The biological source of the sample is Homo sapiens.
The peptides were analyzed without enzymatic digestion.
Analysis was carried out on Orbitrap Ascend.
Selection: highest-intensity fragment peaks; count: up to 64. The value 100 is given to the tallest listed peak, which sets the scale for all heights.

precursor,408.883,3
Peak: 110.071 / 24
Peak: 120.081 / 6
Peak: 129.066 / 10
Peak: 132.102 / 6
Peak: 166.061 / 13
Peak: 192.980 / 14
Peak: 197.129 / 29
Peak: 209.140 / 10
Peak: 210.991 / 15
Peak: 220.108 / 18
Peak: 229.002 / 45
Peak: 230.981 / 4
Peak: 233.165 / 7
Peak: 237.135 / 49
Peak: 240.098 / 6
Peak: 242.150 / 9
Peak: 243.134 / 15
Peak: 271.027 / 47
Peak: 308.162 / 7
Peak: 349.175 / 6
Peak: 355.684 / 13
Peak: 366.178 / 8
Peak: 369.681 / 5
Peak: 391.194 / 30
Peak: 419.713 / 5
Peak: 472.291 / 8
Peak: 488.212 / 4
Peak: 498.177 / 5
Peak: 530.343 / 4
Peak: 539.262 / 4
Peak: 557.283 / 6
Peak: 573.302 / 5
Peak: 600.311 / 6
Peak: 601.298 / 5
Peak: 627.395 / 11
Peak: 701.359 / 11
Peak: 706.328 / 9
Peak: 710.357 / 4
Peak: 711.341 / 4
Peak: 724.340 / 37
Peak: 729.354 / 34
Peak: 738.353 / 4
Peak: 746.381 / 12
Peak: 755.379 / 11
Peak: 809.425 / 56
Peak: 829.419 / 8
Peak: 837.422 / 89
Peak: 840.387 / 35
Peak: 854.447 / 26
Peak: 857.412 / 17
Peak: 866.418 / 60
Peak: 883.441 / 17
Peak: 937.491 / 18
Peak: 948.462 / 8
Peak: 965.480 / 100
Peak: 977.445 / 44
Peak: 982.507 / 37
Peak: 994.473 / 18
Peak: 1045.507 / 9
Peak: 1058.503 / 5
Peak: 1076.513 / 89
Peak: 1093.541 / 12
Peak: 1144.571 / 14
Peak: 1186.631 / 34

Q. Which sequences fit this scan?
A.
1. VHEDRSIQQI (99%)

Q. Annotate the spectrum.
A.
110.07  H immonium
132.10  y1
209.14  a2
237.14  b2
242.15  y2-H2O
243.13  y2-NH3
366.18  b3
488.21  internal EDRS
706.33  b6-H2O
724.34  b6
809.43  a7
837.42  b7
937.49  a8
948.46  b8-NH3
965.48  b8
1076.51  b9-NH3
1093.54  b9